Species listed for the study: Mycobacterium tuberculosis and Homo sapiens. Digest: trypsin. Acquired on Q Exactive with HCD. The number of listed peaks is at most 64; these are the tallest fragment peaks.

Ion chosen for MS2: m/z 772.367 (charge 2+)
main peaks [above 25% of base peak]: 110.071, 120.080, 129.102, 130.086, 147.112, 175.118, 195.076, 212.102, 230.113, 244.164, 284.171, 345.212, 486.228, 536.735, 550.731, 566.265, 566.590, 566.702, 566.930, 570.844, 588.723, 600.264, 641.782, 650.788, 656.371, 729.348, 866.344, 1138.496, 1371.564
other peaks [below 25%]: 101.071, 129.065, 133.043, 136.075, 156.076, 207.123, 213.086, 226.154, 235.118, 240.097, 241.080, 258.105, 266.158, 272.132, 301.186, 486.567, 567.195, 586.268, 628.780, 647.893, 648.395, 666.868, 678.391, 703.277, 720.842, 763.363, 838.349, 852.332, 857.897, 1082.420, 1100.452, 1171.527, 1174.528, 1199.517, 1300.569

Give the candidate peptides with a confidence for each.
DRVDC(+57.02)GYPHVTPK
Certainty: 0.99
Other possibilities: n/a

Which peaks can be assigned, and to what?
110.071 -> Imm-H, 129.102 -> y1-H2O, 130.086 -> y1-NH3, 133.043 -> Imm-C(cam), 136.075 -> Imm-Y, 147.112 -> y1, 226.154 -> y2-H2O, 244.164 -> y2, 272.132 -> b2, 345.212 -> y3, 486.228 -> b4, 550.731 -> b9++, 600.264 -> b10++, 641.782 -> b11-H2O++, 650.788 -> b11++, 678.391 -> y6, 703.277 -> b6, 763.363 -> parent-H2O++, 838.349 -> a7, 866.344 -> b7, 1100.452 -> b9, 1171.527 -> a10, 1199.517 -> b10, 1300.569 -> b11

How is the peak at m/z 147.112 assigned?
m/z 147.112 is due to y1, that is, the last residue (K), charge 1+.

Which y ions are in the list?
y1, y2, y3 and y6.

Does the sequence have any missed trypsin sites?
The peptide has 1, after R2.